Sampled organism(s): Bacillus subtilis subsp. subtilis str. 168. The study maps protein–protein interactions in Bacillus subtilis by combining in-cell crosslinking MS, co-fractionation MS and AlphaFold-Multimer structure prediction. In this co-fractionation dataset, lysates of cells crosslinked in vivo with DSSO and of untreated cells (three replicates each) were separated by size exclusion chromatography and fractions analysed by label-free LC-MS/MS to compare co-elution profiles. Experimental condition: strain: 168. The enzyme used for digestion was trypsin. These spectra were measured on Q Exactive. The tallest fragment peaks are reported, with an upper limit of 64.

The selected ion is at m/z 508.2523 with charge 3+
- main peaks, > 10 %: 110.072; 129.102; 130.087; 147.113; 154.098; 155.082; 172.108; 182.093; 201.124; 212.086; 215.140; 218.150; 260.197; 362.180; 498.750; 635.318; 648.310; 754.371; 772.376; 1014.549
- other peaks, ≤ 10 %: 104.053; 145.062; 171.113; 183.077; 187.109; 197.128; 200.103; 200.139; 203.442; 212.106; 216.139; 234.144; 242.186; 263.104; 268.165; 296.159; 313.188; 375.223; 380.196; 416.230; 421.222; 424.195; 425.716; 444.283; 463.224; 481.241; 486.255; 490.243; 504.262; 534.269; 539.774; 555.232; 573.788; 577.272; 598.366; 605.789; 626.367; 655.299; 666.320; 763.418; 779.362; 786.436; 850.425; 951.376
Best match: QAIGSTDAM[+15.9949]KEDLK
Assignment confidence: very strong, 99%
Precursor error: +0.4 ppm
Matched intensity: 47%
Cleavages seen: 8 of 13
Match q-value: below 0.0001
Explained peaks: 147.113 y1; 260.197 y2; 375.223 y3; 504.262 y4; 850.425 y7; 425.716 y7²⁺; 577.272 y10²⁺; 605.789 y11²⁺; 200.103 b2; 313.188 b3; 129.102 y1-H2O; 130.087 y1-NH3; 242.186 y2-H2O; 486.255 y4-H2O; 786.436 y7-CH4SO; 573.788 y11-CH4SO²⁺; 182.093 b2-H2O; 183.077 b2-NH3; 296.159 b3-NH3; 655.299 b7-H2O; 172.108 a2; 104.053 imm M